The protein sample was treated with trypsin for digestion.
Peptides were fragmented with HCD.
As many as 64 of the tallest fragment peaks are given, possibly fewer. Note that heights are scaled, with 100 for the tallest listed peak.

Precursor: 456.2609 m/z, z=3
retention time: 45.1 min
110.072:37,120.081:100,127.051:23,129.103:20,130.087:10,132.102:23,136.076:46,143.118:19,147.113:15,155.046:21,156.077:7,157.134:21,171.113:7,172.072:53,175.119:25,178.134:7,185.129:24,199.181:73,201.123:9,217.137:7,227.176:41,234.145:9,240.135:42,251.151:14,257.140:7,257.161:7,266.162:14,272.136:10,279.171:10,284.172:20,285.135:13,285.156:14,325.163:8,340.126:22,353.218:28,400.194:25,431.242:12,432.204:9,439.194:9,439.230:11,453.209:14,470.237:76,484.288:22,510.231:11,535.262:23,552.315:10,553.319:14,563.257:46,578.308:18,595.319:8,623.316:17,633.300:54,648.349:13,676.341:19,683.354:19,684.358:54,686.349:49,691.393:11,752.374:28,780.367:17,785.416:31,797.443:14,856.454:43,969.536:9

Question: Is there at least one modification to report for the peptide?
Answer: None to report.

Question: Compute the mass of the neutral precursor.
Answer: M = (m/z − 1.00728) × 3 = 1365.761 Da.

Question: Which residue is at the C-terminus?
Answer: Residue: lysine (K).

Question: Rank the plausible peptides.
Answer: GNIILAVSDHISK 0.99

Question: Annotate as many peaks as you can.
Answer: [(147.113, "y1"), (234.145, "y2"), (484.288, "y4"), (686.349, "y6"), (785.416, "y7"), (856.454, "y8"), (969.536, "y9"), (172.072, "b2"), (285.156, "b3"), (129.103, "y1-H2O"), (130.087, "y1-NH3"), (155.046, "b2-NH3"), (257.161, "a3"), (340.126, "int(SDH)"), (439.194, "int(VSDH)"), (453.209, "int(SDHI)"), (110.072, "imm H")]
Likely co-fragmented peptide: DRQYLLFFHK, charge 3, m/z 456.25; its peaks: b2 272.136, y2 284.172, b3 400.194, y3 431.242, b4 563.257, y4 578.308, b5 676.341, y5 691.393